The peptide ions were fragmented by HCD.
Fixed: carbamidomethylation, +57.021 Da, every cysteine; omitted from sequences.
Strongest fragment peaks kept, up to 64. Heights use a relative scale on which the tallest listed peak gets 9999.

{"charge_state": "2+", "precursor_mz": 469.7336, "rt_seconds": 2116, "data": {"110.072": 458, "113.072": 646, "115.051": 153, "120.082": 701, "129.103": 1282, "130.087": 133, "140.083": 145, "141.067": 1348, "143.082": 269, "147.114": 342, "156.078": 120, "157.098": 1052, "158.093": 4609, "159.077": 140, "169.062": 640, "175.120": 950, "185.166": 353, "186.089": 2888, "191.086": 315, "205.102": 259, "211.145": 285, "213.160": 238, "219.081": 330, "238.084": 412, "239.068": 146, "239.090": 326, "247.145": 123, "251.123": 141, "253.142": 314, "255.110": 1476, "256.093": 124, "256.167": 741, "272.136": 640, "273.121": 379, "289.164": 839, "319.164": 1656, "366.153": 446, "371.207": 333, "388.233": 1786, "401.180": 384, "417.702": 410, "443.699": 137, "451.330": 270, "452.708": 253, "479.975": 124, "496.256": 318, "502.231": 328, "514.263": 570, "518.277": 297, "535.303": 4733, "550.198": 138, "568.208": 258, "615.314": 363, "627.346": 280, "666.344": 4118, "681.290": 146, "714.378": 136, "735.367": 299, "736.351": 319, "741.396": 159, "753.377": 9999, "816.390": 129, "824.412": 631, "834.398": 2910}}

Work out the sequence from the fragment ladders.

Taking the precursor at m/z 469.7336 with its charge of 2+, we get a neutral mass of 937.453 Da.

y ions in order from the C-terminus, measured from water plus a proton (19.018):
y1 175.120: +156.102 = R
y2 289.164: +114.044 = N
y3 388.233: +99.069 = V
y4 535.303: +147.070 = F
y5 666.344: +131.041 = M
y6 753.377: +87.033 = S
y7 824.412: +71.035 = A
MH+ minus the last y ion: 114.05 = N

Here is the b series, read from the N-terminus and starting from a proton (1.007):
b2 186.089: +185.082 = maybe A + N, or G + Q; order not shown
b3 273.121: +87.032 = S

The peptide assignment is NASMFVNR, for which the calculated mass is 937.444 Da.

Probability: 99%
Peak assignments: 175.120 y1+ | 289.164 y2+ | 388.233 y3+ | 535.303 y4+ | 666.344 y5+ | 753.377 y6+ | 824.412 y7+ | 186.089 b2+ | 273.121 b3+ | 272.136 y2-NH3+ | 371.207 y3-NH3+ | 518.277 y4-NH3+ | 735.367 y6-H2O+ | 736.351 y6-NH3+ | 169.062 b2-NH3+ | 255.110 b3-H2O+ | 256.093 b3-NH3+ | 158.093 a2+ | 141.067 internal-AS-H2O | 159.077 internal-AS | 191.086 internal-SM-CO | 219.081 internal-SM | 247.145 internal-FV | 366.153 internal-SMF | 120.082 imm. F